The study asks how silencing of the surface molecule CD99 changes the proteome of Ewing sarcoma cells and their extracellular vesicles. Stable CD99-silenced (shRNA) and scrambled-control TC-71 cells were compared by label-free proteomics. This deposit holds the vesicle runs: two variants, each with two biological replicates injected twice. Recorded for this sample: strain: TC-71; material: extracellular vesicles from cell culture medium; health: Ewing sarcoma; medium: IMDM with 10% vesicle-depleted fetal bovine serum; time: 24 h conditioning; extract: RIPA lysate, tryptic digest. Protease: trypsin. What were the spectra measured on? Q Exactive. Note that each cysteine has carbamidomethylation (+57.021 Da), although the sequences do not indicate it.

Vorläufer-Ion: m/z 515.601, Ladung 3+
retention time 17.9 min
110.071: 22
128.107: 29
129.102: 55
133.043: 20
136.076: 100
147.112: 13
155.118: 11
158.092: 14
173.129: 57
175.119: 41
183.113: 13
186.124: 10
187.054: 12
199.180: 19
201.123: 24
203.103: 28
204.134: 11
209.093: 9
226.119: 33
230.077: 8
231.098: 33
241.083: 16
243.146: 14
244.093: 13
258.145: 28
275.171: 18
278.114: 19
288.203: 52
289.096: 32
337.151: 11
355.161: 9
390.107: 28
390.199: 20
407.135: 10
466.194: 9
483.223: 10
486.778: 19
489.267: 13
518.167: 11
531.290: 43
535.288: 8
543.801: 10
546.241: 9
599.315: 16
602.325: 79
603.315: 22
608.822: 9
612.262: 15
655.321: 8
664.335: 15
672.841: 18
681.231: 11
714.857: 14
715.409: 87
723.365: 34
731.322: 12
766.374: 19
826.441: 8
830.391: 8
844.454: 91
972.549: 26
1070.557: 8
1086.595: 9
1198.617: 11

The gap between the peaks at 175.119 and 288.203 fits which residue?
A difference of 113.084 is observed; it matches leucine or isoleucine (L/I), residue mass 113.084.

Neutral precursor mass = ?
Neutral mass = 3 × (m/z − 1.00728) = 1543.781 Da.

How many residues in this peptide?
13 residues in total.

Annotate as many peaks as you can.
y1-NH3 = 158.092, a2 = 173.129, y1 = 175.119, b2-H2O = 183.113, b2 = 201.123, TE-CO internal = 203.103, TE internal = 231.098, NK internal = 243.146, EN internal = 244.093, KE internal = 258.145, y2 = 288.203, y8++ = 486.778, y4 = 531.290, y9-NH3++ = 535.288, y9++ = 543.801, y10-H2O++ = 599.315, y5 = 602.325, y11-NH3++ = 664.335, y11++ = 672.841, y12-NH3++ = 714.857, y6 = 715.409, y12++ = 723.365, y7-H2O = 826.441, b7 = 830.391, y7 = 844.454, y8 = 972.549, y9 = 1086.595, y10-NH3 = 1198.617

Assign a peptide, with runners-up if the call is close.
VTEENKELANELR
How sure: near certain, 99%
Lower-ranked matches: none found

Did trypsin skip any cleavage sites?
Yes; the enzyme missed 1, after K6.